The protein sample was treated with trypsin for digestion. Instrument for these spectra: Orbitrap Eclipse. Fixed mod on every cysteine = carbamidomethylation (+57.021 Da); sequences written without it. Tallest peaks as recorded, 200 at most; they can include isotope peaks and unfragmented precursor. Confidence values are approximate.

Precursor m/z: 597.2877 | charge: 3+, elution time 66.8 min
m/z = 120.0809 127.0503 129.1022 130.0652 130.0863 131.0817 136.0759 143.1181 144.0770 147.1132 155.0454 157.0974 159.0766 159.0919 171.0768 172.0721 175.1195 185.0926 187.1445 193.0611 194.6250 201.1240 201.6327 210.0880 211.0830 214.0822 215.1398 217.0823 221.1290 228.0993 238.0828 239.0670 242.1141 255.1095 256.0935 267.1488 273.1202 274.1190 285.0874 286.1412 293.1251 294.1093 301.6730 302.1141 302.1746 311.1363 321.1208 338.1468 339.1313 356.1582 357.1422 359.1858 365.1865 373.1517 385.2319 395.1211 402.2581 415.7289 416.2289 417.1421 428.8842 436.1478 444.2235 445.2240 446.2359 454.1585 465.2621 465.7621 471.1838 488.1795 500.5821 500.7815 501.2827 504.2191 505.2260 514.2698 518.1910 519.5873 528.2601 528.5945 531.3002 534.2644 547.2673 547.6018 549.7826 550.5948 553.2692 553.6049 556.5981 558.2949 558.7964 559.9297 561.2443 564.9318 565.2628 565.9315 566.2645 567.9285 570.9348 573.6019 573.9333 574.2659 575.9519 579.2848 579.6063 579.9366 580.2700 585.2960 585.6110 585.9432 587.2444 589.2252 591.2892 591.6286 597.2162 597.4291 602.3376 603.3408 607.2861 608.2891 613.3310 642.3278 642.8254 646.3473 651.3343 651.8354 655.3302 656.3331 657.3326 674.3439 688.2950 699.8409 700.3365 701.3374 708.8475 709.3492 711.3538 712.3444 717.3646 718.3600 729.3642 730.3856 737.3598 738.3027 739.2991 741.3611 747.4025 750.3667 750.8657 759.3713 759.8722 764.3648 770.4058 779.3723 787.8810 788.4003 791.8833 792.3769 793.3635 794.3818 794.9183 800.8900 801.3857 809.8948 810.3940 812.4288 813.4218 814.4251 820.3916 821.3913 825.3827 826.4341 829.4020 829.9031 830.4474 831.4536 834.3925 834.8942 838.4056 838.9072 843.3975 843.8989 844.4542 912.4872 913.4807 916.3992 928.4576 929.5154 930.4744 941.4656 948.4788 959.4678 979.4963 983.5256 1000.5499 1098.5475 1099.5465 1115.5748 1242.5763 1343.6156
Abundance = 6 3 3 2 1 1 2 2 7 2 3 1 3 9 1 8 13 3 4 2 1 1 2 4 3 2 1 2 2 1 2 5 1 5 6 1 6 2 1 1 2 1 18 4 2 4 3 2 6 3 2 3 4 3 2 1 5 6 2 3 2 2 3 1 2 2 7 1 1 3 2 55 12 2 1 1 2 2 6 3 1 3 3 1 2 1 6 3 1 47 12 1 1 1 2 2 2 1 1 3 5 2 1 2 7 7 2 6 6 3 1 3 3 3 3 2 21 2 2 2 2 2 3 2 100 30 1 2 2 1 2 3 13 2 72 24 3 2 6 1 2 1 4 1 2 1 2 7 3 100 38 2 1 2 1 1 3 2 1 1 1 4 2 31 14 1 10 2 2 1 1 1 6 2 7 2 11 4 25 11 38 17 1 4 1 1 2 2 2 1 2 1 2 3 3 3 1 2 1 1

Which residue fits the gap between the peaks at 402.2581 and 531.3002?
They sit 129.0421 apart, and that matches glutamate (E) (residue mass 129.0426).

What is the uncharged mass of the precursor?
1788.841 Da, i.e. (m/z − 1.00728) × 3.

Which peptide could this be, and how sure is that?
NGTTDWDAVIDAEARR (prob. 0.99)

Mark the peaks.
y1	175.1195
y3	402.2581
y3^2	201.6327
y4	531.3002
y5	602.3376
y5^2	301.6730
y6	717.3646
y6^2	359.1858
y7	830.4474
y7^2	415.7289
y8	929.5154
y8^2	465.2621
y9	1000.5499
y9^2	500.7815
y10	1115.5748
y10^2	558.2949
y11^2	651.3343
y12^2	708.8475
y13^2	759.3713
y14^2	809.8948
y15^2	838.4056
b2	172.0721
b3	273.1202
y3-17	385.2319
y4-17	514.2698
y6-17	700.3365
y7-17	813.4218
y8-17	912.4872
y9-17	983.5256
y10-17	1098.5475
y10-17^2	549.7826
y11-18^2	642.3278
y11-17^2	642.8254
y12-18^2	699.8409
y13-18^2	750.3667
y14-18^2	800.8900
y15-18^2	829.4020
b2-17	155.0454
b3-18	255.1095
b3-17	256.0935
b4-18	356.1582
b4-17	357.1422
b5-18	471.1838
a2	144.0770
precursor-18^3	591.2892
int GT-28	131.0817
int GT	159.0766
int TD	217.0823
int DW-28	274.1190
int DAV	286.1412
int DW	302.1141
int WDA	373.1517
int DWD	417.1421
int DWDA	488.1795
int TDWD	518.1910
imm(W)	159.0919
y5^2 isotope	302.1746
y7^2 isotope	416.2289
y8^2 isotope	465.7621
y9^2 isotope	501.2827
y10^2 isotope	558.7964
precursor-18^3 isotope	591.6286
y5 isotope	603.3408
y11^2 isotope	651.8354
y6-17 isotope	701.3374
y12^2 isotope	709.3492
y13-18^2 isotope	750.8657
y13^2 isotope	759.8722
y14-18^2 isotope	801.3857
y14^2 isotope	810.3940
y7-17 isotope	814.4251
y15-18^2 isotope	829.9031
y7 isotope	831.4536
y15^2 isotope	838.9072
y10-17 isotope	1099.5465

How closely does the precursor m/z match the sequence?
Error in ppm: +1.2 (calculated m/z 597.2870).

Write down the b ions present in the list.
b2 and b3.

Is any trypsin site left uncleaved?
1 skipped, after R15.

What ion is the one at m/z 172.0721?
The peak at m/z 172.0721 is b2: the first 2 residues (NG), charge 1+.